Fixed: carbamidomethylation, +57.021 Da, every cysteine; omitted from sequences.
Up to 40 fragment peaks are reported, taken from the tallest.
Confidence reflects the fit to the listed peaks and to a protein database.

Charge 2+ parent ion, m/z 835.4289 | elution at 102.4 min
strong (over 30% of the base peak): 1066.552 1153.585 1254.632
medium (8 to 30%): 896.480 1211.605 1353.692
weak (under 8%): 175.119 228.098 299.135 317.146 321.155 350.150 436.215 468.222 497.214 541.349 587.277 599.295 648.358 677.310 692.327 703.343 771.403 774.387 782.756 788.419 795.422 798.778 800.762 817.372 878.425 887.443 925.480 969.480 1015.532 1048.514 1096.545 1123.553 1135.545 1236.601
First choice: SASAVTSPSSFLVSSSR (99%)
Modified residues: none; Monoisotopic mass: 1668.8319 Da; Matched intensity: 68%; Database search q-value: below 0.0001
Peak identities:
- 175.119: y1
- 228.098: b3-H2O
- 299.135: b4-H2O
- 317.146: b4
- 436.215: y4
- 648.358: y6
- 1066.552: y10
- 1153.585: y11
- 1254.632: y12
- 1353.692: y13

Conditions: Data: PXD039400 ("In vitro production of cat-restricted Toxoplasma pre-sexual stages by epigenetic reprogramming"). The study covers Homo sapiens and Toxoplasma gondii RH. Conditions of this sample: strain: RH AP2XII-1 mAID / AP2XI-2 mAID; material: infected human foreskin fibroblast cells; genotype: AP2XII-1 and AP2XI-2 conditional double knockdown (auxin-inducible degron); treatment: indole-3-acetic acid (AP2 depletion); time: 48 h; medium: DMEM with 10% fetal bovine serum. The digest was prepared with trypsin. Measurements were performed with Q Exactive HF as the instrument.